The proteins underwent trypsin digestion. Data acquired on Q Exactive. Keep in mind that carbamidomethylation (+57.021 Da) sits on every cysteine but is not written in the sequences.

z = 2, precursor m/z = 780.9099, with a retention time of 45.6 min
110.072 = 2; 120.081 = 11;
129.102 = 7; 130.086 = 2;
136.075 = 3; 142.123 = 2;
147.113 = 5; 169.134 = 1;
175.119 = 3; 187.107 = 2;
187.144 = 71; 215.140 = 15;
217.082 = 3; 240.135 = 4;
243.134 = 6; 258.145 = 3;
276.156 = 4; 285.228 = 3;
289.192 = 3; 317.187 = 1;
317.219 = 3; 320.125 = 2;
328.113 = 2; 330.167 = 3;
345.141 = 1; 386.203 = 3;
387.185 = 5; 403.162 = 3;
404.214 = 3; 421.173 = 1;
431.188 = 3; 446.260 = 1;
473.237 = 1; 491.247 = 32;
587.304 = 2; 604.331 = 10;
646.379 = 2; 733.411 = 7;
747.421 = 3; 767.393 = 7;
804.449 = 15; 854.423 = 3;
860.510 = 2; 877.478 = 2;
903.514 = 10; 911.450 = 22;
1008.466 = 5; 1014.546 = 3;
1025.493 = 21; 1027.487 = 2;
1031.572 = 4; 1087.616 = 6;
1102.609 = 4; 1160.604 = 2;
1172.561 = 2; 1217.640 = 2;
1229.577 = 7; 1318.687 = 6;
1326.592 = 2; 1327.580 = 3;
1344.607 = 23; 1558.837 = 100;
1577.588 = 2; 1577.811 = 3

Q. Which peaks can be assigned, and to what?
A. y1+ at 147.113 | y3+ at 317.219 | y4+ at 446.260 | y6+ at 646.379 | y7+ at 733.411 | y8+ at 804.449 | y9+ at 903.514 | y10+ at 1031.572 | y11+ at 1102.609 | y12+ at 1217.640 | y13+ at 1318.687 | b2+ at 243.134 | y1-H2O+ at 129.102 | y1-NH3+ at 130.086 | y10-NH3+ at 1014.546 | a2+ at 215.140

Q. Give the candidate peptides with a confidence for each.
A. IETDAQVASSLEVAK [0.99]
Looks chimeric with: TIDGFNGSYISQEK (2+), giving y2+ at 276.156 | b3+ at 330.167 | b4+ at 387.185 | y3+ at 404.214 | y4+ at 491.247 | y5+ at 604.331 | y6+ at 767.393 | y7+ at 854.423 | y8+ at 911.450 | y9+ at 1025.493 | y10+ at 1172.561 | y11+ at 1229.577 | y12+ at 1344.607